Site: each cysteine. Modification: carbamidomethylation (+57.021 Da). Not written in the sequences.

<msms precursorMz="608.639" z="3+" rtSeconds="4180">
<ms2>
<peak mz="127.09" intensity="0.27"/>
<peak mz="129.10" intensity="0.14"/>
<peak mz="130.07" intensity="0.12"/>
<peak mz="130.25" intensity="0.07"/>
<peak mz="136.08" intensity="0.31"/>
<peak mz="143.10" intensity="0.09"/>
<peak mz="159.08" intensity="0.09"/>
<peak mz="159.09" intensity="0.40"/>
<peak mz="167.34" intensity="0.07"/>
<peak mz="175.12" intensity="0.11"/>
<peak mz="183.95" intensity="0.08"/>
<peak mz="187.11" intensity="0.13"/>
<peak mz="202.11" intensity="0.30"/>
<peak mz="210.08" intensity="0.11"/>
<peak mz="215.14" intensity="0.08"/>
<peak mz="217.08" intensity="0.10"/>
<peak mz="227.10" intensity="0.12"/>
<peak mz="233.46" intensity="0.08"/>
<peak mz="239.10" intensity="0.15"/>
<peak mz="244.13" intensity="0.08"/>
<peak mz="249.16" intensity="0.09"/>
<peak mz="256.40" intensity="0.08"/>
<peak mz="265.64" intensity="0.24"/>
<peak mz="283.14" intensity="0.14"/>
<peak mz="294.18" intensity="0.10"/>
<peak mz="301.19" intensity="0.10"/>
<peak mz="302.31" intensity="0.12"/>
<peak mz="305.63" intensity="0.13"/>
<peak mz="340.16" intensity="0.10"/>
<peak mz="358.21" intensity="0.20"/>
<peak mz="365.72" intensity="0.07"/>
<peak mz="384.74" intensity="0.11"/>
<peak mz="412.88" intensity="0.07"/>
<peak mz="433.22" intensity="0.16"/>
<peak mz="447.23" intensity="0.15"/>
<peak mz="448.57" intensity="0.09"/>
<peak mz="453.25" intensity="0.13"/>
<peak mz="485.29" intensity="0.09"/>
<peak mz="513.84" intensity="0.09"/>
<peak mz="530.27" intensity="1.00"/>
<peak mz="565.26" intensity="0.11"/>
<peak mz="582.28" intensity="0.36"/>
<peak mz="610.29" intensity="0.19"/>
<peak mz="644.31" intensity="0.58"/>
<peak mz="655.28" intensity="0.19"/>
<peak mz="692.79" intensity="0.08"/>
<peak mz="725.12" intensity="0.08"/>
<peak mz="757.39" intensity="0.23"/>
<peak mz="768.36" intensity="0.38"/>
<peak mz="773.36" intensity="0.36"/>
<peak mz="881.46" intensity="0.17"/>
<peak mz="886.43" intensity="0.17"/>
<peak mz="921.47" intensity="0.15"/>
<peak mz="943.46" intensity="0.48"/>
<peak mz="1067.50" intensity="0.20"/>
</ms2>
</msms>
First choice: PGQGLEWIGEINPSNGR [confident]
Mods: none | Formula: C79H122N24O26 | Measured neutral mass: 1822.895 Da | Order taken from the database: P1-Q3, S14-G16
Peak assignments: {"127.09": "a2", "159.09": "W immonium", "175.12": "y1", "265.64": "y5++", "283.14": "b3", "340.16": "b4", "433.22": "y4", "453.25": "b5", "530.27": "y5", "565.26": "b6-NH3", "582.28": "b6", "644.31": "y6", "757.39": "y7", "768.36": "b7", "881.46": "b8", "886.43": "y8", "943.46": "y9", "1067.50": "b10"}

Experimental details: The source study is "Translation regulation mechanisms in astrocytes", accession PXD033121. Organism of origin: Mus musculus. The proteins underwent trypsin digestion. Mass spectrometer: Q Exactive HF. Fragmentation method: HCD.